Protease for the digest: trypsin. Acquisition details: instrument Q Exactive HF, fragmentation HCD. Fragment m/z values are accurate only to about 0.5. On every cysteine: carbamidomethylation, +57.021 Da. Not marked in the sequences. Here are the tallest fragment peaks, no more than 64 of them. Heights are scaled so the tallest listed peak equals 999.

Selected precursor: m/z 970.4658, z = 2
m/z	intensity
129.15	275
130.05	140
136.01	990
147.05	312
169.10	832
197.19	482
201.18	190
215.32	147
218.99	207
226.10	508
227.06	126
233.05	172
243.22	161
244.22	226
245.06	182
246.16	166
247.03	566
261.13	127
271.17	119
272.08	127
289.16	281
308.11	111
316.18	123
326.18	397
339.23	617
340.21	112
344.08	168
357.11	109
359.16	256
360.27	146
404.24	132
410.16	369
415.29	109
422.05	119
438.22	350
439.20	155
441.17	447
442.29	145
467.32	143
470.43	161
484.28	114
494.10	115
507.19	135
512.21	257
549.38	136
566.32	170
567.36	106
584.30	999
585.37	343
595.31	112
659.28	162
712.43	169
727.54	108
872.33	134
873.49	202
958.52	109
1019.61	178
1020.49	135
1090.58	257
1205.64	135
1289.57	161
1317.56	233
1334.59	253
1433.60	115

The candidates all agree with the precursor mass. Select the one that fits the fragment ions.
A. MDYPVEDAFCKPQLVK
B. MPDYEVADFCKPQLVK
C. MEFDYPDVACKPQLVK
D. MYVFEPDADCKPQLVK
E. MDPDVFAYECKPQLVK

The peptide is MDYPVEDAFCKPQLVK (A). Matched b and y ions by option: 15 for A, 13 for B, 8 for C, 8 for D and 9 for E.

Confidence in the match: near certain
Identified fragments: 136.01 (immonium Y) | 147.05 (y1) | 218.99 (a2) | 246.16 (y2) | 247.03 (b2) | 359.16 (y3) | 410.16 (b3) | 507.19 (b4) | 566.32 (y5-H2O) | 584.30 (y5) | 585.37 (y5+i) | 712.43 (y6) | 872.33 (y7) | 1019.61 (y8) | 1020.49 (y8+i) | 1090.58 (y9) | 1205.64 (y10) | 1317.56 (y11-NH3) | 1334.59 (y11) | 1433.60 (y12)